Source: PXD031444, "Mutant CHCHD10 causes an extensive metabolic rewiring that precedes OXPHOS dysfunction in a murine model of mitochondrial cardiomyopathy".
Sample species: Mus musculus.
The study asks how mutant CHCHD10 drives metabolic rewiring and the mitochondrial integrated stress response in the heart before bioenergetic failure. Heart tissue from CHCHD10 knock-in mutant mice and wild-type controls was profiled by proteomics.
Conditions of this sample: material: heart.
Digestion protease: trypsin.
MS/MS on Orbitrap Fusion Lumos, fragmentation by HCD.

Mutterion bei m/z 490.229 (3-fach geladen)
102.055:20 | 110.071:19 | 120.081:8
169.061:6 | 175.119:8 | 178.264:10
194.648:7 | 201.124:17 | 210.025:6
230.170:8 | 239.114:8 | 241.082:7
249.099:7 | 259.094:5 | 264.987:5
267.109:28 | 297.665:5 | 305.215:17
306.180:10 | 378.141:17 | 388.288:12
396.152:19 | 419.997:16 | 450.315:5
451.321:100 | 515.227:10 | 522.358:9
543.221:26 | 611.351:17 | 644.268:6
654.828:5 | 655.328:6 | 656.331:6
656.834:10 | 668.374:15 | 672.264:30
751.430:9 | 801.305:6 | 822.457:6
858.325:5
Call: HEEFEEGC(+57.02)K(+304.21)
Probability: 99%
Matched intensity: 72%
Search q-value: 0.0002
Source protein: Glyoxalase domain-containing protein 4 (Glod4, Q9CPV4)
Position in protein: 34-42
Residues the ladder does not order: H1-E2
Fragment annotation:
m/z 451.32: y1 +K(+304.21)
m/z 611.35: y2 +C(+57.02)
m/z 306.18: y2(2+)
m/z 668.37: y3 +G
m/z 267.11: b2 +HE
m/z 396.15: b3 +E
m/z 543.22: b4 +F
m/z 672.26: b5 +E
m/z 801.31: b6 +E
m/z 858.33: b7 +G
m/z 297.67: y2-NH3(2+)
m/z 249.10: b2-H2O
m/z 378.14: b3-H2O
m/z 239.11: a2
m/z 515.23: a4
m/z 644.27: a5
m/z 241.08: internal EE-H2O
m/z 259.09: internal EE
m/z 102.06: Imm-E
m/z 110.07: Imm-H
m/z 120.08: Imm-F
m/z 305.22: cleaved tag